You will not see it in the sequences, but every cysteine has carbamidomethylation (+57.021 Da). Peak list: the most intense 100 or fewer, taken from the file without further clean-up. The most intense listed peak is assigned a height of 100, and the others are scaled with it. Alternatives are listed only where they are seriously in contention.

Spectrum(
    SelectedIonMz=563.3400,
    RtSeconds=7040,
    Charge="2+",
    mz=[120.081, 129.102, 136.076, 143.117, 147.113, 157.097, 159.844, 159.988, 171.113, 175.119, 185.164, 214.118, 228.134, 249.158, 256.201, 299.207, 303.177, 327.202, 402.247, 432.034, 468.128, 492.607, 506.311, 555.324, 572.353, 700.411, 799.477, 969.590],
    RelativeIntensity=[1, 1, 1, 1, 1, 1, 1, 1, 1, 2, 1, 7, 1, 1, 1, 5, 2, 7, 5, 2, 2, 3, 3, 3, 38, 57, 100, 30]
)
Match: (+43.01)-LGIVQGIVGAR [fairly high, 85%]
Elemental formula: C49H88N16O14 | Calculated mass: 1124.6666 Da | Protein: Laminin subunit beta-2 (LAMB2, P55268) | Stretches of unproven order: G6-I7, G9-A10
Peaks accounted for:
mz,ion
129.102,a1
143.117,internal GI-CO
157.097,b1
171.113,internal GI
175.119,y1
214.118,b2
228.134,internal VQ
299.207,a3
303.177,y3
327.202,b3
402.247,y4
555.324,y6-NH3
572.353,y6
700.411,y7
799.477,y8
969.590,y10

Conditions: The sample under study is from Homo sapiens. The sample: clinical group: ovarian cancer metastasis; extract: ECM enrichment, urea solubilization, trypsin digest. Digestion enzyme: trypsin. Source instrument: Q Exactive.